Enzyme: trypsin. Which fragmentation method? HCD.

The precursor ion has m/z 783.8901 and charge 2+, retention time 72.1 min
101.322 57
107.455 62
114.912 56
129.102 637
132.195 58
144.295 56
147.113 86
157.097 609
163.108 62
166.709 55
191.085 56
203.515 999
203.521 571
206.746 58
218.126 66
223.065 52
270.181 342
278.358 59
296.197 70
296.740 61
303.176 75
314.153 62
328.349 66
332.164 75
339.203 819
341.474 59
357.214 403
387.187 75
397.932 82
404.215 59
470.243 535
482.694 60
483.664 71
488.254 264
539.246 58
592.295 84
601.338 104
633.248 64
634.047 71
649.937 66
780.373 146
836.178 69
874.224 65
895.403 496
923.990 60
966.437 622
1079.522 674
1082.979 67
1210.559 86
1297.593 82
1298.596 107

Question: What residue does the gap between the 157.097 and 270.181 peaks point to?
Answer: A difference of 113.084 is observed; it matches leucine or isoleucine (L/I), residue mass 113.084.

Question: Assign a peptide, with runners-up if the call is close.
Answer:
#1 (carb)-ILSMLADSTSTQEK, 99%

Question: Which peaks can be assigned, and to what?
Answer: 129.102 [a1], 147.113 [y1], 157.097 [b1], 270.181 [b2], 314.153 [int. LSM-H2O], 332.164 [int. LSM], 339.203 [b3-H2O], 357.214 [b3], 387.187 [y3-NH3], 404.215 [y3], 470.243 [b4-H2O], 488.254 [b4], 592.295 [y5], 601.338 [b5], 780.373 [y7], 895.403 [y8], 966.437 [y9], 1079.522 [y10], 1210.559 [y11], 1297.593 [y12], 1298.596 [y12+i]

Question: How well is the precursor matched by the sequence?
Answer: Computed m/z 783.8876, giving +3.2 ppm error.